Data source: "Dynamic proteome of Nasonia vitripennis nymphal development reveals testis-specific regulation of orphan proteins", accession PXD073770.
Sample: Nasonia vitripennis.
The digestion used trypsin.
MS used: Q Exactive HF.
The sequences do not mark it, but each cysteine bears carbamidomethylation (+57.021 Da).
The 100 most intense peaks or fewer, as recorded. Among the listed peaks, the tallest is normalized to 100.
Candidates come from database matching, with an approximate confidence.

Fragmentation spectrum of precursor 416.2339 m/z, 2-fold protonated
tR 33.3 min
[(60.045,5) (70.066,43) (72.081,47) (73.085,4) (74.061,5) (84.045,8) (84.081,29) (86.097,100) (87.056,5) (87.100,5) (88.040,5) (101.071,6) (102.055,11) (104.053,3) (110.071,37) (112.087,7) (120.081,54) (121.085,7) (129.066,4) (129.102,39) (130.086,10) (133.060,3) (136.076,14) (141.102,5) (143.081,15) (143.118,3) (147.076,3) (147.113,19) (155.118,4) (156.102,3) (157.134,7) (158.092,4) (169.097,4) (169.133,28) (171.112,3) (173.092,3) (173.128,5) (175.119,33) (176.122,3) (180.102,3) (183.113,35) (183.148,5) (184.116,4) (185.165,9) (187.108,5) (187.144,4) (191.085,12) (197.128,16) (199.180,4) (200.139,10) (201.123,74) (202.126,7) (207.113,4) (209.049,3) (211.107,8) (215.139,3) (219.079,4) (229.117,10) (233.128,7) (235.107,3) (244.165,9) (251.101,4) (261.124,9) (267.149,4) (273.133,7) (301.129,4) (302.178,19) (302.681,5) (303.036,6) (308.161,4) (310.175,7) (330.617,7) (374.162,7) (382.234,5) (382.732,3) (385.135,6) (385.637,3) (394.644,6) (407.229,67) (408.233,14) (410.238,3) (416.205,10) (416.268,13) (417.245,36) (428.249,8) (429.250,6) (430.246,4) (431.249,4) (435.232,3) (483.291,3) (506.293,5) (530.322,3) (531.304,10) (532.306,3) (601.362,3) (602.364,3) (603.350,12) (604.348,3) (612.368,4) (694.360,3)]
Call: EVPVPYK
P(correct): 0.99
Alternatives: none
Mods: none; Elemental formula: C40H62N8O11; Bonds covered: 5 of 6; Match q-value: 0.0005; Residues the ladder does not order: E1-V2
Interpreted peaks: 70.066 = P immonium | 72.081 = V immonium | 73.085 = V immonium M+1 | 84.045 = E-H2O immonium | 84.081 = K-NH3 immonium | 102.055 = a1 | 129.102 = y1-H2O | 130.086 = y1-NH3 | 136.076 = Y immonium | 147.113 = y1 | 201.123 = a2 | 202.126 = a2 M+1 | 211.107 = b2-H2O | 229.117 = b2 | 302.178 = y5++ | 302.681 = y5++ M+1 | 308.161 = b3-H2O | 310.175 = y2 | 407.229 = y3 | 408.233 = y3 M+1 | 506.293 = y4 | 603.350 = y5 | 604.348 = y5 M+1